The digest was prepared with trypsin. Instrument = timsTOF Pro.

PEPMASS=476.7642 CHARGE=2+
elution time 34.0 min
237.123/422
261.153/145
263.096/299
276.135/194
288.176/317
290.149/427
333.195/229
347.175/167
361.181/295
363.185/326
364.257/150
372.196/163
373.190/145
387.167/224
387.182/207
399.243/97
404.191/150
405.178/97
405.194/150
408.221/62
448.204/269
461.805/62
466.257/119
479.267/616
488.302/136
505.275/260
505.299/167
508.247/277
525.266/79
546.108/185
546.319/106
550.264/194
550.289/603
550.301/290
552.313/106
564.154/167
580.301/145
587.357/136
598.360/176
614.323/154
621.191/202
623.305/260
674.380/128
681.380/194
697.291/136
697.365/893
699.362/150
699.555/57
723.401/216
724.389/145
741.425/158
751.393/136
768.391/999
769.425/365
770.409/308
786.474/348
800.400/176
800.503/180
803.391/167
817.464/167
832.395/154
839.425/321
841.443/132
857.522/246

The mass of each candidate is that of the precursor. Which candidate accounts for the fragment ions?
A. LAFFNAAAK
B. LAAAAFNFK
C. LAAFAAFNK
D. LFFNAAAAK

LAAFAAFNK, candidate C. Matched b and y ion counts: 3 for A, 4 for B, 7 for C and 2 for D.

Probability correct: 99%
Annotated peaks: y2 at 261.153, y3 at 408.221, y4 at 479.267, y5 at 550.301, y6 at 697.365, y7 at 768.391, y8 at 839.425, int(AAF) at 290.149, int(AAFN) at 404.191